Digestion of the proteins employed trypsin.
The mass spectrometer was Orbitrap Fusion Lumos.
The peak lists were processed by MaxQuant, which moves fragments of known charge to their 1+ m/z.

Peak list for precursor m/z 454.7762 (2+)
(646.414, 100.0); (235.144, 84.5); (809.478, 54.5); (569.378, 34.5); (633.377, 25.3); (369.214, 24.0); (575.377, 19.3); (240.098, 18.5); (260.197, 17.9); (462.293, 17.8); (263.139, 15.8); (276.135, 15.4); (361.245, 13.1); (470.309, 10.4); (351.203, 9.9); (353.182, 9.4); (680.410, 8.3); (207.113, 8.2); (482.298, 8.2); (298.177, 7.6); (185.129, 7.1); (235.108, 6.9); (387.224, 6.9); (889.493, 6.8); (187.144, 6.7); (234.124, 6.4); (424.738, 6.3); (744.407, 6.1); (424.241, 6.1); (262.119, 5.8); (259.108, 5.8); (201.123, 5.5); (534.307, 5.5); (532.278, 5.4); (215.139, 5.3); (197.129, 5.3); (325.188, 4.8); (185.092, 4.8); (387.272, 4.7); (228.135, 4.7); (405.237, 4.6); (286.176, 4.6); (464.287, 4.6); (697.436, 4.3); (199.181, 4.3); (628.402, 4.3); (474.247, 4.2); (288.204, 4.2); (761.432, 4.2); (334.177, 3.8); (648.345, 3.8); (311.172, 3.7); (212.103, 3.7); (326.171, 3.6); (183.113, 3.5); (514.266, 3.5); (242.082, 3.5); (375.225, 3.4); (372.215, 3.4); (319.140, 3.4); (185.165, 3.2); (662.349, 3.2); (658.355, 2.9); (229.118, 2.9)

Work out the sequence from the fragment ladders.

The 2+ precursor at m/z 454.7762 corresponds to a neutral mass of 907.538 Da.

Take water plus a proton (19.018) as the start and read the y series from the C-terminus:
y2 260.197: +241.179 = a gap (could be K + L/I, in either order)
y3 361.245: +101.048 = T
y4 462.293: +101.048 = T
y5 575.377: +113.084 = L/I
y6 646.414: +71.037 = A
y7 809.478: +163.064 = Y
Final y -> MH+: 99.07 = V

In the b series, reading runs from the N-terminus and begins at a proton (1.007):
b2 263.139: +262.132 = a gap (could be V + Y, in either order)
b3 334.177: +71.038 = A

Combined: VYALTT[241.179]. These steps give only the mass of each gap. Any L could be I.

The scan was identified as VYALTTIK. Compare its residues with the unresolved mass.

241.179: IK, 241.179 by calculation
The peptide's calculated mass is 907.538 Da.

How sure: near certain
Peak assignments:
185.129 → internal-AL
187.144 → internal-LT-CO
197.129 → internal-LT-H2O
207.113 → internal-YA-CO
215.139 → internal-LT
235.108 → internal-YA
235.144 → a2
260.197 → y2
263.139 → b2
286.176 → internal-ALT
334.177 → b3
361.245 → y3
387.224 → internal-ALTT
462.293 → y4
575.377 → y5
628.402 → y6-H2O
646.414 → y6
809.478 → y7